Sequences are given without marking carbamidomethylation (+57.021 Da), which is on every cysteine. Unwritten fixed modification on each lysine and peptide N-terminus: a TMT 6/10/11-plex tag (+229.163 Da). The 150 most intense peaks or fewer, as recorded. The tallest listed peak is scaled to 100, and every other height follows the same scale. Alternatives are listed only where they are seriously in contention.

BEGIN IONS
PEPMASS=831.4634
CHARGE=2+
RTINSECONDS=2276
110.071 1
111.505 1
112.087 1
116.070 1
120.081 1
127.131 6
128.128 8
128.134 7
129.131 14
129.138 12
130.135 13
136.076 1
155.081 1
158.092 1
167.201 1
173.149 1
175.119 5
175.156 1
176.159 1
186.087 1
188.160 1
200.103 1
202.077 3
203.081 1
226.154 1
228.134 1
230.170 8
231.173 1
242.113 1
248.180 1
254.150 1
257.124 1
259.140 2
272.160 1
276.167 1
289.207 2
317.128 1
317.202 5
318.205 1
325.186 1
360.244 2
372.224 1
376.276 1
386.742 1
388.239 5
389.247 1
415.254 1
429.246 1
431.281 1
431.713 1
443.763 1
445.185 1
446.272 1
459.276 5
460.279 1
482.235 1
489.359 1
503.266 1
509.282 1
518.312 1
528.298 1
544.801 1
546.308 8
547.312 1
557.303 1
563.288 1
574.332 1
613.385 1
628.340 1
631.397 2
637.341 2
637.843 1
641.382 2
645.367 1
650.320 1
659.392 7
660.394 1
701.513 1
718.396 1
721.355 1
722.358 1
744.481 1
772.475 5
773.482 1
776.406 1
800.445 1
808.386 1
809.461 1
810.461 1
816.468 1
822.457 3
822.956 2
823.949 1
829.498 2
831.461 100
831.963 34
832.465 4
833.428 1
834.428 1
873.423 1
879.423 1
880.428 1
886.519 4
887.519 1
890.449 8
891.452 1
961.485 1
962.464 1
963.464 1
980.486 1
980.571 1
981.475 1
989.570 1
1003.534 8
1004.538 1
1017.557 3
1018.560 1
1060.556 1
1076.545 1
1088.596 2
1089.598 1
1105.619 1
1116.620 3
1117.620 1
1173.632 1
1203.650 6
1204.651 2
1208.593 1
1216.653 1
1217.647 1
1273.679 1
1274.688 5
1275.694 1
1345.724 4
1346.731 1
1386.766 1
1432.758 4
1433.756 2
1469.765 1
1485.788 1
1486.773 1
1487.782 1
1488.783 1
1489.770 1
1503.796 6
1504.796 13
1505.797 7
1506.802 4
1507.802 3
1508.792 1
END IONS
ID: SAASIIGGMAQGLTR, almost certain, 99%
Error: -0.7 ppm | Explained intensity: 82% | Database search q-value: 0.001
Interpreted peaks:
- immonium R-NH3, 112.087
- tag reporter, 127.131
- tag reporter, 128.128
- tag reporter, 128.134
- tag reporter, 129.131
- tag reporter, 129.138
- tag reporter, 130.135
- y1-NH3, 158.092
- y1, 175.119
- int(QG), 186.087
- int(AQ), 200.103
- int(IGG), 228.134
- tag ion, 230.170
- tag ion isotope, 231.173
- int(ASI-H2O), 254.150
- int(AQG), 257.124
- y2-NH3, 259.140
- int(ASI), 272.160
- y2, 276.167
- a1, 289.207
- int(GGMA), 317.128
- b1, 317.202
- b1 isotope, 318.205
- a2, 360.244
- y3-NH3, 372.224
- b2, 388.239
- b2 isotope, 389.247
- y4-NH3, 429.246
- a3, 431.281
- y4, 446.272
- b3, 459.276
- b3 isotope, 460.279
- a4, 518.312
- b4-H2O, 528.298
- b4, 546.308
- b4 isotope, 547.312
- y5-NH3, 557.303
- y5, 574.332
- y6-NH3, 628.340
- a5, 631.397
- b5-H2O, 641.382
- y6, 645.367
- b5, 659.392
- b5 isotope, 660.394
- a6, 744.481
- b6, 772.475
- b6 isotope, 773.482
- y7, 776.406
- p-H2O++, 822.457
- p-H2O++ isotope, 822.956
- b7, 829.498
- p++, 831.461
- p++ isotope, 831.963
- p++ 2nd isotope, 832.465
- y8, 833.428
- y8 isotope, 834.428
- y9-NH3, 873.423
- b8, 886.519
- b8 isotope, 887.519
- y9, 890.449
- y9 isotope, 891.452
- a9, 989.570
- y10, 1003.534
- y10 isotope, 1004.538
- b9, 1017.557
- b9 isotope, 1018.560
- b10, 1088.596
- b10 isotope, 1089.598
- y11, 1116.620
- y11 isotope, 1117.620
- y12, 1203.650
- y12 isotope, 1204.651
- b11, 1216.653
- b11 isotope, 1217.647
- b12, 1273.679
- y13, 1274.688
- y13 isotope, 1275.694
- y14, 1345.724
- y14 isotope, 1346.731
- b13, 1386.766

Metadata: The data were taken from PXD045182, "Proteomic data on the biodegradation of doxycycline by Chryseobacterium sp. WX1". The sample analysed here came from Chryseobacterium sp. P567. Experimental condition: strain: WX1; material: cells; time: 24 h; medium: doxycycline degradation medium. Proteolytic enzyme: trypsin. Instrument used: Orbitrap Exploris 480. Fragmentation used: HCD.